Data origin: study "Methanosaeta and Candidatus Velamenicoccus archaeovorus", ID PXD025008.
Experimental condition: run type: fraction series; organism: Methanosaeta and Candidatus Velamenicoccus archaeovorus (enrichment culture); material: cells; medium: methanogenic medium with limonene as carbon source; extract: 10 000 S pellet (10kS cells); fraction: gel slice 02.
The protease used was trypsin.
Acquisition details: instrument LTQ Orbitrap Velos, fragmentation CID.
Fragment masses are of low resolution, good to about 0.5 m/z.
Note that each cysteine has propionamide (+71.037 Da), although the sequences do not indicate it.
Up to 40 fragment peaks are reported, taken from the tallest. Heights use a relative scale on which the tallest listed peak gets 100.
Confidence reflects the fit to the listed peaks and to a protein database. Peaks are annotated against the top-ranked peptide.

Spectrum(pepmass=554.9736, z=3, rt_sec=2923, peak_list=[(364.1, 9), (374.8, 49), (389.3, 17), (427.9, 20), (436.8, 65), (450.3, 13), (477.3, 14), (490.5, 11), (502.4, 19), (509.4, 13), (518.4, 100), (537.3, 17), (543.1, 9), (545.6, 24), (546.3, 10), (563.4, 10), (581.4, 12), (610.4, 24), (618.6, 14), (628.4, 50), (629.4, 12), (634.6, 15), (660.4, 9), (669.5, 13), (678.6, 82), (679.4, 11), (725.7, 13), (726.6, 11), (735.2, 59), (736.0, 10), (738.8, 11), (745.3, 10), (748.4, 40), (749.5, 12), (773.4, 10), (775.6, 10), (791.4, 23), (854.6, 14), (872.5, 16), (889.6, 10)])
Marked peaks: 389.3 -> y3 +ITR, 660.4 -> y6 +SAL, 872.5 -> y8 +PD, 436.8 -> y8++, 518.4 -> y9++ +Y, 618.6 -> y11++ +TV, 628.4 -> b6, 791.4 -> b7 +Y, 581.4 -> b11++, 610.4 -> b6-H2O, 773.4 -> b7-H2O, 502.4 -> y4 or b9++, 775.6 -> y14++ or y7, 629.4 -> b6 M+1
Candidate: ISQVTVYPDSALITR, probability 0.99
Modifications: none; Chemical formula: C74H123N19O24; Precursor error: +0.1 ppm; Explained intensity: 43%; Backbone bonds with an ion: 6 of 14; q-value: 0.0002; Precursor neutral mass: 1661.899 Da; Residues whose order the peaks leave open: I1-V4, T5-V6, P8-D9, S10-A11, I13-R15